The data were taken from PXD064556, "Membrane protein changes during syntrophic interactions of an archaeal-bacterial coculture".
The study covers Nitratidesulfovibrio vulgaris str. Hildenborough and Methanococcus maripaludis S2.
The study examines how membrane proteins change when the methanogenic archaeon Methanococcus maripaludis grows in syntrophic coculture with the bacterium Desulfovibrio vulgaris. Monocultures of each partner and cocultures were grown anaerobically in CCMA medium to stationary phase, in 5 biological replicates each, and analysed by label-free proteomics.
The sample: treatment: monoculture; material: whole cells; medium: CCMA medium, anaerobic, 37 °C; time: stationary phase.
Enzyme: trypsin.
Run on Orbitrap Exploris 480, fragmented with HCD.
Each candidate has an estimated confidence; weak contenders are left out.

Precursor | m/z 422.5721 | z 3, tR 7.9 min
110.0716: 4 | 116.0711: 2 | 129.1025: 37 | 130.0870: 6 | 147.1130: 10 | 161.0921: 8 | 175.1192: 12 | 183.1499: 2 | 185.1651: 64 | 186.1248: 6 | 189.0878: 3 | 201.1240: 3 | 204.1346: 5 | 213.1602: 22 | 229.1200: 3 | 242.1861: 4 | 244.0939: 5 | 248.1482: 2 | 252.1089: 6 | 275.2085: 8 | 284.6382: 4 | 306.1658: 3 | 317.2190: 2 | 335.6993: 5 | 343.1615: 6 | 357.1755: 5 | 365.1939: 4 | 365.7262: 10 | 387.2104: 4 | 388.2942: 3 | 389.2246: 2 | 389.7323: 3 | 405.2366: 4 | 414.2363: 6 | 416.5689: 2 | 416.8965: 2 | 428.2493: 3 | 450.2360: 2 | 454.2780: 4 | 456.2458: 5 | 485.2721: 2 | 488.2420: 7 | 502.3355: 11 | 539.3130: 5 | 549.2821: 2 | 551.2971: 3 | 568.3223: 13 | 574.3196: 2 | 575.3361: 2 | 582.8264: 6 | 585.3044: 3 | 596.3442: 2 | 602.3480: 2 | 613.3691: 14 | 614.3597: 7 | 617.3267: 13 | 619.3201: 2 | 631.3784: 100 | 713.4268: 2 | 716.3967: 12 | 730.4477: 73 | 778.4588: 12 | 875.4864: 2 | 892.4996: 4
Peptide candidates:
#1 TSGKNPINHIGK, 0.99
Formula: C54H92N18O17
Calculated monoisotopic mass: 1264.6888 Da
Precursor error: +4.5 ppm
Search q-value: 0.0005
Protein's organism: Methanococcus maripaludis
Precursor neutral mass: 1264.694 Da
Termini: one end was not made by the enzyme
Peaks accounted for: imm(H) (110.07), y1-18 (129.10), y1-17 (130.09), y1 (147.11), a2 (161.09), y2-18 (186.12), b2 (189.09), y2 (204.13), b6-17^2+ (284.64), y3 (317.22), b4-17 (357.18), y7^2+ (389.73), precursor-18^3+ (416.57), precursor-17^3+ (416.90), y4 (454.28), b5 (488.24), y10^2+ (539.31), y5-17 (551.30), y5 (568.32), y11-17^2+ (574.32), y11^2+ (582.83), b6 (585.30), y7 (778.46), y8 (892.50)